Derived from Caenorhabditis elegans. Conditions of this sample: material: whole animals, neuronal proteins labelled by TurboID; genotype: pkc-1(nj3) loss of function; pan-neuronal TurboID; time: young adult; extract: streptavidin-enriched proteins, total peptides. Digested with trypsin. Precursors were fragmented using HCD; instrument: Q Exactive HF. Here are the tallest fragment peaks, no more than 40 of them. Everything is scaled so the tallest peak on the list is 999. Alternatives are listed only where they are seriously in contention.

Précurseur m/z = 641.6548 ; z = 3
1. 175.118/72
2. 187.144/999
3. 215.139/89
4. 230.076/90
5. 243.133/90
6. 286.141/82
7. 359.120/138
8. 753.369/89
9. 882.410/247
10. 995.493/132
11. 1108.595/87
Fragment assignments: 175.118 y1+ | 753.369 y6+ | 882.410 y7+ | 995.493 y8+ | 215.139 b2+ | 187.144 a2+ | 230.076 ND internal | 243.133 EL internal | 359.120 NDE internal
Sequence: TLNDELELIEGMKFDR
Assignment confidence: 0.90
Not ruled out: -
Modifications: none
Calculated monoisotopic mass: 1921.9455 Da
Explained intensity: 92%
Bond coverage: 5 of 15
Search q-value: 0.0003
Taxon: Caenorhabditis elegans
Neutral mass: 1921.943 Da
Order not shown by the fragments: T1-L2, N3-L8, G11-D15